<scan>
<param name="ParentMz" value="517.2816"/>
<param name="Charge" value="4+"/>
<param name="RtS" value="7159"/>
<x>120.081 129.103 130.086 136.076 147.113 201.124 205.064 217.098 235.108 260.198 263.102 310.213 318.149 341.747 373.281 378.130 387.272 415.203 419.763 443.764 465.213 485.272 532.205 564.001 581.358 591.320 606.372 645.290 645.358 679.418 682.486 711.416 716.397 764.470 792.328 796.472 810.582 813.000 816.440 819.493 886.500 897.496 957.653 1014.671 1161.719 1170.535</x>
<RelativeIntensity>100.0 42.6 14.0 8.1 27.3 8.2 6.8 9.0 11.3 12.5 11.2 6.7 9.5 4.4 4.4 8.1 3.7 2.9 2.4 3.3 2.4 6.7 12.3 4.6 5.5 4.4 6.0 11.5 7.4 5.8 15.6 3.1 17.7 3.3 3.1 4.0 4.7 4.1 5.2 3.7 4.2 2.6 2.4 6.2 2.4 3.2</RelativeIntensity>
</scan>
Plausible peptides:
- FDDPGLM(+15.99)LM(+15.99)GFKPLVLLK | high
Modifications: oxidation on M7 and oxidation on M9
Elemental formula: C97H156N20O25S2
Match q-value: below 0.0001
Protein: X-ray repair cross-complementing protein 6 (XRCC6, P12956)
Precursor neutral mass: 2065.097 Da
Annotation: 147.113 is y1 +K, 260.198 is y2 +L, 373.281 is y3 +L, 682.486 is y6 +PLV, 341.747 is y6²⁺, 810.582 is y7 +K, 957.653 is y8 +F, 1014.671 is y9 +G, 1161.719 is y10 +M(+15.99), 581.358 is y10²⁺, 711.416 is y12²⁺ +M(+15.99)L, 796.472 is y14²⁺ +GL, 263.102 is b2 +FD, 378.130 is b3 +D, 532.205 is b5 +PG, 645.290 is b6 +L, 792.328 is b7 +M(+15.99), 129.103 is y1-H2O, 130.086 is y1-NH3, 679.418 is y12-CH4SO²⁺, 764.470 is y14-CH4SO²⁺, 235.108 is a2, 205.064 is internal M(+15.99)G, 310.213 is internal PLV, 318.149 is internal GLM(+15.99), 415.203 is internal PGLM(+15.99), 120.081 is immonium F

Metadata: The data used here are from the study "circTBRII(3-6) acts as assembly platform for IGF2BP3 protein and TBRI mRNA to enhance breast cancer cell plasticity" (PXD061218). The sample material stems from Homo sapiens. Sample conditions: strain: MDA-MB-231; material: cell lysate; extract: RNA pull-down with biotinylated antisense probe, on-bead tryptic digest. Protease: trypsin. Which instrument and fragmentation? Orbitrap Exploris 480 and HCD.